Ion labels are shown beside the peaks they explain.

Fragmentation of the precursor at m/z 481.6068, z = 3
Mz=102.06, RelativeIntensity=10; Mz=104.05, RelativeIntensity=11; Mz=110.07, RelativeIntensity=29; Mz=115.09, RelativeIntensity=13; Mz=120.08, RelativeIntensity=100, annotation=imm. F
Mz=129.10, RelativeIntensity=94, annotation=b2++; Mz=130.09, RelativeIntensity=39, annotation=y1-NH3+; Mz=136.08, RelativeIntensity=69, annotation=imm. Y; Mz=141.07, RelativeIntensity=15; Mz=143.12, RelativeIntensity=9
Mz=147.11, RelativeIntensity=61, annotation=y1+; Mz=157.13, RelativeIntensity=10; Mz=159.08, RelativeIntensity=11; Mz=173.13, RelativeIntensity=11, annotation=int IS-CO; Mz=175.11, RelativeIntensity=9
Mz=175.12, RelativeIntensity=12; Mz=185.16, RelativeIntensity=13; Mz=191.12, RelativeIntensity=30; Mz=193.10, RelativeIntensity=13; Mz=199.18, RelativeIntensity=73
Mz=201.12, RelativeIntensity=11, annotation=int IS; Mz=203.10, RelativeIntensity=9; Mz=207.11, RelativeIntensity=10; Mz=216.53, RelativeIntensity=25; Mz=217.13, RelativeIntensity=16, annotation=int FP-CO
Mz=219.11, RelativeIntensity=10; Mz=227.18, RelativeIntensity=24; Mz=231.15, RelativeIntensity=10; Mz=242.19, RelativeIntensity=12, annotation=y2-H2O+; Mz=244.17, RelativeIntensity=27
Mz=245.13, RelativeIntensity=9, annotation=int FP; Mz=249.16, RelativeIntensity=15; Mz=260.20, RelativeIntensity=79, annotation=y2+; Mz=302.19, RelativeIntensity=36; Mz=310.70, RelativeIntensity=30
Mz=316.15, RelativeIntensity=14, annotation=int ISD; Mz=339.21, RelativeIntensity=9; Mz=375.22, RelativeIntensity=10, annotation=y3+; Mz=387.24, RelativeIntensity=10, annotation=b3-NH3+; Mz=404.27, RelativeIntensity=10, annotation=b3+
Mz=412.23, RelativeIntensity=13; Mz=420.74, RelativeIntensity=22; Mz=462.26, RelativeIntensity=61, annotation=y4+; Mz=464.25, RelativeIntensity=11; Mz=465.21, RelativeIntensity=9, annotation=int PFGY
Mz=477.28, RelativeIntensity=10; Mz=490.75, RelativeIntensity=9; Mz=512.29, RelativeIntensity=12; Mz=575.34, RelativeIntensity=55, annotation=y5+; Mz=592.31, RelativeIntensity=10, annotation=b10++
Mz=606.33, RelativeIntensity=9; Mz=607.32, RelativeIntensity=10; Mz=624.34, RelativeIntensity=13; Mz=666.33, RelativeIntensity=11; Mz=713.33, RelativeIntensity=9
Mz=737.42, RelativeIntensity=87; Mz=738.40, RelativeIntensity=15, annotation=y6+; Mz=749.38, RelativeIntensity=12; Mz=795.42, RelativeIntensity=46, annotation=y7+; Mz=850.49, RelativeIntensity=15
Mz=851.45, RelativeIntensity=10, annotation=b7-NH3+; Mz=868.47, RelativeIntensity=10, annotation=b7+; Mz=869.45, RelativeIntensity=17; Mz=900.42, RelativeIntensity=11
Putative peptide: KKFPFGYISDLK
How sure: very strong
Modifications: none
Elemental formula: C71H107N15O17
Precursor mass error: +1.1 ppm
Intensity explained: 51%
Backbone bonds with an ion: 9 of 11
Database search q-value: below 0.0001
Neutral mass: 1441.799 Da
Order not fixed by the main ion series: P4-F5

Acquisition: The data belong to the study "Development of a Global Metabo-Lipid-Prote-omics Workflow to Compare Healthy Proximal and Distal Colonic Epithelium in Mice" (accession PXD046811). The sample comes from Mus musculus. Recorded for this sample: genotype: wild type; health: healthy. Cleaved with trypsin. Instrument and fragmentation method: Q Exactive HF-X, HCD.